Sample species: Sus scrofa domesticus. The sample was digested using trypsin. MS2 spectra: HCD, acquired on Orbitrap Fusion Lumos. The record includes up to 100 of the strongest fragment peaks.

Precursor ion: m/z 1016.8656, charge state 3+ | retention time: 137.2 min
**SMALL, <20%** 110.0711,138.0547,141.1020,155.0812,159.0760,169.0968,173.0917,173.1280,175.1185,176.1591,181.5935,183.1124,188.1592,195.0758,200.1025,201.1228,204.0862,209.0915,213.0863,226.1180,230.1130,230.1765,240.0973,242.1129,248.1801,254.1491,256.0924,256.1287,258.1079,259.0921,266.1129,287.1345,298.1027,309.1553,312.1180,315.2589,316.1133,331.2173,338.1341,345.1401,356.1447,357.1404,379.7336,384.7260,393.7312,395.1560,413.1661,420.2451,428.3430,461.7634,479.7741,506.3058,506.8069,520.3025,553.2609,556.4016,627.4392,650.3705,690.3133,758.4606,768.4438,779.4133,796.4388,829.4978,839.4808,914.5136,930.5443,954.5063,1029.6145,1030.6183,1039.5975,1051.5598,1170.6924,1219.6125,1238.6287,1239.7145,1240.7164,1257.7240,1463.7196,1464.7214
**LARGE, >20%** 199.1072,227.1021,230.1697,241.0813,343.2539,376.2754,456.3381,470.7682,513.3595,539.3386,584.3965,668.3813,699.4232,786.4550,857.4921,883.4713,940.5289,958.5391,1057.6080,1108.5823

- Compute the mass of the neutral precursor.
  The calculation (m/z − 1.00728) × 3 returns 3047.575 Da.

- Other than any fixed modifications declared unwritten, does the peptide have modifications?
  The answer is yes: a TMT 6/10/11-plex tag on the N-terminus and a TMT 6/10/11-plex tag on K25.

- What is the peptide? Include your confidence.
  [TMT6plex]-LLGADSATVLSAQEPEEGPASQEYK[TMT6plex] [secure, 99%]

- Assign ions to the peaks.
  141.1020 int PA-CO
155.0812 int GP
159.0760 int SA
169.0968 int PA
173.0917 int AT
173.1280 int TV-CO
183.1124 int TV-H2O
199.1072 int EP-CO
200.1025 int AQ
201.1228 int TV
209.0915 int EP-H2O
226.1180 int GPA
227.1021 int EP
230.1130 int QE-CO
230.1697 tag ion
240.0973 int QE-H2O
241.0813 int EE-H2O
256.1287 int PAS
258.1079 int QE
259.0921 int EE
287.1345 int SAQ
298.1027 int EEG-H2O
315.2589 a(1)
316.1133 int EEG
338.1341 int EPE-H2O
343.2539 b(1)
345.1401 int SQE
356.1447 int EPE
376.2754 y(1)
413.1661 int PEEG
428.3430 a(2)
456.3381 b(2)
513.3595 b(3)
539.3386 y(2)
556.4016 a(4)
584.3965 b(4)
650.3705 y(3)-H2O
668.3813 y(3)
699.4232 b(5)
758.4606 a(6)
768.4438 b(6)-H2O
779.4133 y(4)-NH3
786.4550 b(6)
796.4388 y(4)
829.4978 a(7)
839.4808 b(7)-H2O
857.4921 b(7)
883.4713 y(5)
930.5443 a(8)
940.5289 b(8)-H2O
954.5063 y(6)
958.5391 b(8)
1029.6145 a(9)
1039.5975 b(9)-H2O
1051.5598 y(7)
1057.6080 b(9)
1108.5823 y(8)
1170.6924 b(10)
1219.6125 y(9)-H2O
1239.7145 b(11)-H2O
1240.7164 b(11)-H2O iso1
1257.7240 b(11)
1463.7196 y(11)
1464.7214 y(11) iso1

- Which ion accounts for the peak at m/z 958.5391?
  Peak at m/z 958.5391, assigned b(8): the first 8 residues (LLGADSAT), charge 1+.

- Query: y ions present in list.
  y1, y2, y3, y4, y5, y6, y7, y8 and y11.

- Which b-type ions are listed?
  b1, b2, b3, b4, b5, b6, b7, b8, b9, b10 and b11.